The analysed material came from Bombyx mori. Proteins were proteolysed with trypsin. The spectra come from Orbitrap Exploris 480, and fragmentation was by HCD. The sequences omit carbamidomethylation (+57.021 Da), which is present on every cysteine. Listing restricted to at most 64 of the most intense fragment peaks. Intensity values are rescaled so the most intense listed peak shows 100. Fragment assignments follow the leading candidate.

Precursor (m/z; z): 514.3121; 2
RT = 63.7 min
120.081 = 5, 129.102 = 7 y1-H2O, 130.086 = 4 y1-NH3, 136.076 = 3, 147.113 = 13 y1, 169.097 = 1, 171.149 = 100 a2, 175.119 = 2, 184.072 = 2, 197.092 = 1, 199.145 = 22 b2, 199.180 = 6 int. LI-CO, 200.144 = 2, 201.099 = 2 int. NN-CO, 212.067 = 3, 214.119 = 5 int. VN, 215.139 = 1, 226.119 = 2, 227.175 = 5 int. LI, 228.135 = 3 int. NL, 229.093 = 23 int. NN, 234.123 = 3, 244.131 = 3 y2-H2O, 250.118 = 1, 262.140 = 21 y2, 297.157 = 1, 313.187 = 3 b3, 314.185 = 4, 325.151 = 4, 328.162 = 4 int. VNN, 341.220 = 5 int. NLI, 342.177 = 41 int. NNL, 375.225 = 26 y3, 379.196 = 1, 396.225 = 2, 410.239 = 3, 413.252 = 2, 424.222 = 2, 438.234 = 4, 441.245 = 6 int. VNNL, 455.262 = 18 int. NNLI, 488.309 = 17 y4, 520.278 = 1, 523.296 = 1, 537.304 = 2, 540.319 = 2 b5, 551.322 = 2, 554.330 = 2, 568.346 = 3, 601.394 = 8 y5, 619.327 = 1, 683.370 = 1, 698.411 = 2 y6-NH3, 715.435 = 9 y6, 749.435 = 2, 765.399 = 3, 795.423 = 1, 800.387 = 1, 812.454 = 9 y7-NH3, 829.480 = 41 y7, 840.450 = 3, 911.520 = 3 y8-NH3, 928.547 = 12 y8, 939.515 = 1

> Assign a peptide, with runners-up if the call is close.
{"VVNNLIIDK": "99%"}

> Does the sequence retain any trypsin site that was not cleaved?
No, none.

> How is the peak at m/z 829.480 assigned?
The ion y7 accounts for m/z 829.480: the last 7 residues (NNLIIDK), charge 1+.

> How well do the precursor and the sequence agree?
Error +2.2 ppm vs. calculated m/z 514.3109.